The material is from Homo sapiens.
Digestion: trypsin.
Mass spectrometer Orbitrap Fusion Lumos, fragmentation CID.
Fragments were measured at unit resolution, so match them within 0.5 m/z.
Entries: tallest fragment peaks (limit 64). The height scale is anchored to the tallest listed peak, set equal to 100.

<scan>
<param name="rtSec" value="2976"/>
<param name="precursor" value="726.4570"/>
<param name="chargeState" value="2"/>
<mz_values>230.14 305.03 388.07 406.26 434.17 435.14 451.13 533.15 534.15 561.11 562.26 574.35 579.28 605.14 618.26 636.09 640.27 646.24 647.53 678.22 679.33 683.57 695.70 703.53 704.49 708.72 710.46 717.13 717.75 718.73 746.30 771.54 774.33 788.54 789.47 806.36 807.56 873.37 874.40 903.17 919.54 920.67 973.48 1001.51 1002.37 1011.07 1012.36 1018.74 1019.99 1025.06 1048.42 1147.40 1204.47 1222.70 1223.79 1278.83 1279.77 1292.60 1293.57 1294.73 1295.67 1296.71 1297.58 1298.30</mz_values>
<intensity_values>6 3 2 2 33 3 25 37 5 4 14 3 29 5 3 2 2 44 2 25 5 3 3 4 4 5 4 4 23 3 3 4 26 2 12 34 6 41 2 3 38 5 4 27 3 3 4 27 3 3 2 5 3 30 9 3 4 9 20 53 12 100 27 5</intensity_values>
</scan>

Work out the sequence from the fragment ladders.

From precursor m/z 726.4570 and charge 2+, the neutral mass comes to 1450.899 Da.

Take water plus a proton (19.018) as the start and read the y series from the C-terminus:
y1 451.13: +432.11 = K(+304.21)
y2 579.28: +128.15 = Q
y3 678.22: +98.94 = V
y4 806.36: +128.14 = Q
y5 919.54: +113.18 = L/I
From the final y ion to the whole peptide (MH+): 532.37 = a mass that would fit D + L/I, or E + V, or M + P, or N + N, after taking off the terminal +304.21

Reading the b ions from the N-terminus, with a proton (1.007) as the start:
b1 434.17: +433.16 = E with the terminal +304.21
b2 533.15: +98.98 = V
b3 646.24: +113.09 = L/I
b4 774.33: +128.09 = Q
b5 873.37: +99.04 = V
b6 1001.51: +128.14 = Q
The last b ion falls 432.39 short of MH+ minus water, which corresponds to K(+304.21)

The matching peptide is [TMTpro]-EVIQVQK[TMTpro]; 1450.900 Da is its calculated mass. Caveat: nothing in these steps tells L from I.

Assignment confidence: confident, 99%
Interpreted peaks: 646.24 = b3 | 873.37 = b5 | 919.54 = y5 | 533.15 = b2 | 806.36 = y4 | 434.17 = b1 | 579.28 = y2 | 1001.51 = b6 | 774.33 = b4 | 678.22 = y3 | 451.13 = y1 | 562.26 = y2-NH3 | 807.56 = y4 13C | 534.15 = b2 13C | 920.67 = y5 13C | 679.33 = y3 13C | 973.48 = a6 | 618.26 = a3 | 746.30 = a4 | 1002.37 = b6 13C | 435.14 = b1 13C | 874.40 = b5 13C | 406.26 = a1